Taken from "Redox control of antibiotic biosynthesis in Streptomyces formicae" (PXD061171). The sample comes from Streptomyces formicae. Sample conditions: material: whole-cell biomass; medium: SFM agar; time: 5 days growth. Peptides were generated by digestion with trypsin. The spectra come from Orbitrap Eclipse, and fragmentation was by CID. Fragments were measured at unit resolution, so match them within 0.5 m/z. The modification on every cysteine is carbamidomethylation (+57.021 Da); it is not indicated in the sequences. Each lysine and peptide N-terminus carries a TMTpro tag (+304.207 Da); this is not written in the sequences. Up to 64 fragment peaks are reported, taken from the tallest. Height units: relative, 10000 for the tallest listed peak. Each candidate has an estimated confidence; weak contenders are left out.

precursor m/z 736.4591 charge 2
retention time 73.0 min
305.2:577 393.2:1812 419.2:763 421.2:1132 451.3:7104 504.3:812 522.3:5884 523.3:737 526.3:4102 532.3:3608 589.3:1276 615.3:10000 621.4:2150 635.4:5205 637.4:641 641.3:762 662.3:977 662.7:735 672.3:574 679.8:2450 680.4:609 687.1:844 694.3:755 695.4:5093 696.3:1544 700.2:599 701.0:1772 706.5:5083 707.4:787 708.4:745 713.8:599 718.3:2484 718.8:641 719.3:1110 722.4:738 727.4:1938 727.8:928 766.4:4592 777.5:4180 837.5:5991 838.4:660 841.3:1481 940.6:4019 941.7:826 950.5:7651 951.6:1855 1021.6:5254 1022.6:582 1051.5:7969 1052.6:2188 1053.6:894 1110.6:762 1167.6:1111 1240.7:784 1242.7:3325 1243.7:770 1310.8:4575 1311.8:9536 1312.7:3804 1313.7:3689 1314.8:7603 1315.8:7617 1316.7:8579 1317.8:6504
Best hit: GGLYAALAK (confident)
Chemical formula: C56[13C]14H116N12[15N]4O17
Backbone bonds with an ion: 8 of 8
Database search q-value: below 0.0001
Protein match: Transcriptional regulator, TetR family (KY5_0344, A0A291Q195)
Residues: 59-67
Organism: Streptomyces formicae
Interpreted peaks:
b2 419.2
y1 451.3
a3 or y2-18 504.3
y2 522.3
y2 iso1 523.3
b3 532.3
y3 635.4
b4 695.4
b4 iso1 696.3
y4 706.5
y4 iso1 707.4
p-18^2 727.4
b5 766.4
y5 777.5
b6 837.5
b6 iso1 838.4
y6 940.6
y6 iso1 941.7
b7 950.5
b7 iso1 951.6
b8 1021.6
b8 iso1 1022.6
y8 1110.6